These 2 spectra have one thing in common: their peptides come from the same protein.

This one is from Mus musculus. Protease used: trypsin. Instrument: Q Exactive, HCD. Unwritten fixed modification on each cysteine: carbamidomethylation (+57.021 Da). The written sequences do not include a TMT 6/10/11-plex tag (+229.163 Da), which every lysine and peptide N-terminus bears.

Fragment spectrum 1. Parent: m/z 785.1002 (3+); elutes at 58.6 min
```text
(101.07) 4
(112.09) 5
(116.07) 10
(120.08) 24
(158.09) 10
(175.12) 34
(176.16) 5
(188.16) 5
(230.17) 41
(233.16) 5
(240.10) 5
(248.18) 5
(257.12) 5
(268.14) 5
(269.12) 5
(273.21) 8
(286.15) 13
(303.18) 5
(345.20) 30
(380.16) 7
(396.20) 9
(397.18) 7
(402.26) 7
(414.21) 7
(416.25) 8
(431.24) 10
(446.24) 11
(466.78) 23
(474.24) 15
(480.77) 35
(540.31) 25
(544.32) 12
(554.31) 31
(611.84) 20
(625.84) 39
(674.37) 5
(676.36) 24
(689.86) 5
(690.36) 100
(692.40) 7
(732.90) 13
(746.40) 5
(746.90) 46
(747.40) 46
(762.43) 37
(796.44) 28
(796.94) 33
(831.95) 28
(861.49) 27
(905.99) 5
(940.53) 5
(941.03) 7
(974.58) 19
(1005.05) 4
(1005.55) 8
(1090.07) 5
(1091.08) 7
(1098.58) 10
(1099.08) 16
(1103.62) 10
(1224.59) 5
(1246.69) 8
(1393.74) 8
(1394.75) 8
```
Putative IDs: {"DEKEFE(me)ELVAFIQQR": 0.90}
Peak labels:
101.07,Imm-Q
112.09,Imm-R-NH3
120.08,Imm-F
158.09,y1-NH3
175.12,y1
230.17,whole tag
257.12,QQ internal
286.15,y2-NH3
303.18,y2
345.20,b1
414.21,y3-NH3
416.25,b3++
431.24,y3
446.24,a2
474.24,b2
480.77,b4++
544.32,y4
554.31,b5++
625.84,b6++
674.37,y5-NH3
690.36,b7++
746.90,b8++
747.40,b8++ isotope
762.43,y6
796.44,b9++
796.94,b9++ isotope
831.95,b10++
861.49,y7
940.53,y13++
941.03,y13++ isotope
974.58,y8
1005.05,y14++
1005.55,y14++ isotope
1103.62,y9
1246.69,y10
1393.74,y11
1394.75,y11 isotope

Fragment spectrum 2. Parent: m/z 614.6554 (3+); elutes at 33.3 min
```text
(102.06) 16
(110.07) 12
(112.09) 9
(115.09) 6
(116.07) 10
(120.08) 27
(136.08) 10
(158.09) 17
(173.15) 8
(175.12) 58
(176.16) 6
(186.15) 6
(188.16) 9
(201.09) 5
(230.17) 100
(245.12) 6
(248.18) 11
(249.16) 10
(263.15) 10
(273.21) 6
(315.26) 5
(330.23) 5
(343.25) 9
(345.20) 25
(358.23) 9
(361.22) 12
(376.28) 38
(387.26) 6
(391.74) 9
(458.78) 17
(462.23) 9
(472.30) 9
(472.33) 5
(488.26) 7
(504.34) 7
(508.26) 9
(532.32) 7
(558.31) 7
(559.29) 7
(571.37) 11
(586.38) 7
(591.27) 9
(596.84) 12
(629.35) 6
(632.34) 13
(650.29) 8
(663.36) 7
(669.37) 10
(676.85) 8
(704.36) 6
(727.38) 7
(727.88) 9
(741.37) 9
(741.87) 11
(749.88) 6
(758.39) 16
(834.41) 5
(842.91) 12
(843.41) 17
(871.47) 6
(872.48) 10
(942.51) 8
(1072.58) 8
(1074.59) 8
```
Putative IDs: {"DE(me)AKFECEVSR": 0.90}
Peak labels:
102.06,Imm-E
112.09,Imm-R-NH3
120.08,Imm-F
158.09,y1-NH3
175.12,y1
230.17,whole tag
245.12,y2-NH3
345.20,b1
361.22,y3
458.78,b4++
488.26,b2
532.32,b5++
559.29,b3
596.84,b6++
650.29,y5
676.85,b7++
741.37,b8++
741.87,b8++ isotope

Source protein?
Titin (Ttn, A2ASS6).